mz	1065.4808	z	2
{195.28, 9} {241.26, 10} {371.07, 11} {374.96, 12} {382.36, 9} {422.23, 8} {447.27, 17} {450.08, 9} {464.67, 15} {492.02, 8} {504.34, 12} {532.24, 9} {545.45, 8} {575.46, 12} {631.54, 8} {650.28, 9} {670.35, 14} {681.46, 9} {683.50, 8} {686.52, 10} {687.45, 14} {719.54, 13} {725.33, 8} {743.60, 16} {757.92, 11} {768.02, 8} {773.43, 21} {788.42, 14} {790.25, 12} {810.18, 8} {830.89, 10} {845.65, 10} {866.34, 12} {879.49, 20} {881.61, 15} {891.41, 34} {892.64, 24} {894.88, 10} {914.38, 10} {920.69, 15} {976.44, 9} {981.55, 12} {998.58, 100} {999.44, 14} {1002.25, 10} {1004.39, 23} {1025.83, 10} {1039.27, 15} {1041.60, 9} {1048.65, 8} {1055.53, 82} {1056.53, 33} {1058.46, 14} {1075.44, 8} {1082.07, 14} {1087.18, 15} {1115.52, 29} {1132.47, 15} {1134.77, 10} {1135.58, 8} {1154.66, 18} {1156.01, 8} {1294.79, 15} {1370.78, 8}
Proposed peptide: no confident match

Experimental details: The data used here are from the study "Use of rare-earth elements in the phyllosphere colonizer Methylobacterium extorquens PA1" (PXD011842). Organism: Methylorubrum extorquens PA1. The sample: strain: PA1; material: bacterial cells. Cleaved with trypsin. Mass spectrometer: Orbitrap Fusion. Fragmentation method: HCD. Expect fragment mass errors of up to 0.5 m/z.